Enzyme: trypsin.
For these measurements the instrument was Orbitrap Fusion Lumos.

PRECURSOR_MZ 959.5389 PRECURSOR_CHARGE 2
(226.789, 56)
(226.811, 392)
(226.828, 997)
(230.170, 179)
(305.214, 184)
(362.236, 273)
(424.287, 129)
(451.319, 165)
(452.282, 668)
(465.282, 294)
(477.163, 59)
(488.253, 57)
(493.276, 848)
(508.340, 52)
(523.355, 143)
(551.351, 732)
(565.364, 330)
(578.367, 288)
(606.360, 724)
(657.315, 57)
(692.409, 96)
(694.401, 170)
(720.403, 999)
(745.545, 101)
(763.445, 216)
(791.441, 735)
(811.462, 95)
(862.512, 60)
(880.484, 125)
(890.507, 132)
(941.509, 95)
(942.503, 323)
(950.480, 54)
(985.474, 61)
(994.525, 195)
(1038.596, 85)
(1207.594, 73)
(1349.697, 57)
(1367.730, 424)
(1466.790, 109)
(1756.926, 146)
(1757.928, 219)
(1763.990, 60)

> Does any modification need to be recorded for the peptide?
Yes. To be listed: a TMTpro tag on the N-terminus and a TMTpro tag on K11.

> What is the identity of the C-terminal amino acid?
Lysine, written K.

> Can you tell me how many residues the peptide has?
The peptide is 11 residues long.

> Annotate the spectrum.
y1 +K(+304.21) at 451.319; y2 +G at 508.340; y3 +G at 565.364; y4 +E at 694.401; y5 +W at 880.484; y6 +N at 994.525; y9 +PYL at 1367.730; y10 +V at 1466.790; b1 +(+304.21)-F at 452.282; b2 +V at 551.351; b4 +PY at 811.462; b6 +LN at 1038.596; a1 at 424.287; a2 at 523.355; int(PYLN) at 488.253; intact tag at 305.214

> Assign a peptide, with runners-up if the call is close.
{"(+304.21)-FVPYLNWEGGK(+304.21)": "99%"}

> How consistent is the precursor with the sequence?
Against the calculated m/z of 959.5396, the error is -0.7 ppm.

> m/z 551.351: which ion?
m/z 551.351 is due to b2, that is, the first 2 residues (FV), charge 1+.

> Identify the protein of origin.
Methyl-accepting chemotaxis protein (mcp, Q6MNZ1), residues 134 to 144.

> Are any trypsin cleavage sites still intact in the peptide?
There are none.